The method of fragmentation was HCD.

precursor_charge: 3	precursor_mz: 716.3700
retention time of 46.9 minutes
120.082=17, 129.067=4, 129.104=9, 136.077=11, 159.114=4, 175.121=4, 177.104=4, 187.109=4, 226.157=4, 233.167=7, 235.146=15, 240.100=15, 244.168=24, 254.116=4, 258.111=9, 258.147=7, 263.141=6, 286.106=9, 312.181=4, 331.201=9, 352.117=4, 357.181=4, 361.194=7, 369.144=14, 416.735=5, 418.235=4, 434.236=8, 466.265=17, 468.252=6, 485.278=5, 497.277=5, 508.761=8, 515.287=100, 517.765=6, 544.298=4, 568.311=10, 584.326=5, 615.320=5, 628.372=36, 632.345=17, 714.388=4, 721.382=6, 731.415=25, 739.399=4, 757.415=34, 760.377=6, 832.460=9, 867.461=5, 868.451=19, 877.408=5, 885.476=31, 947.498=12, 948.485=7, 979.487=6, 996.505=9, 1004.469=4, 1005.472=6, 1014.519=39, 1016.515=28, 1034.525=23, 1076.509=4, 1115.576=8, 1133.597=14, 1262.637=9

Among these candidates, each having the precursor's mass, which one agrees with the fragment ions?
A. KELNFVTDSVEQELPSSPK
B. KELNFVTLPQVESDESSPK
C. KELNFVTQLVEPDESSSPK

Answer: A
Match counts for b and y ions: 20 for A, 9 for B and 9 for C.

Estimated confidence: 99%
Fragment matches: y2 244.168, y3 331.201, y4 418.235, y5 515.287, y6 628.372, y7 757.415, y8 885.476, y9 1014.519, b2 258.147, b4 485.278, b5 632.345, b6 731.415, b7 832.460, b7++ 416.735, b8 947.498, b9 1034.525, b9++ 517.765, b10 1133.597, b11 1262.637, b13++ 760.377, y1-H2O 129.104, y2-H2O 226.157, y5-H2O 497.277, y7-H2O 739.399, y8-H2O 867.461, y8-NH3 868.451, y8-H2O++ 434.236, y9-H2O 996.505, b4-NH3 468.252, b5-NH3 615.320, b6-NH3 714.388, b9-H2O 1016.515, b9-H2O++ 508.761, b10-H2O 1115.576, internal SV-CO 159.114, internal SV 187.109, internal EQ-H2O 240.100, internal EQ 258.111, internal ELN 357.181, imm F 120.082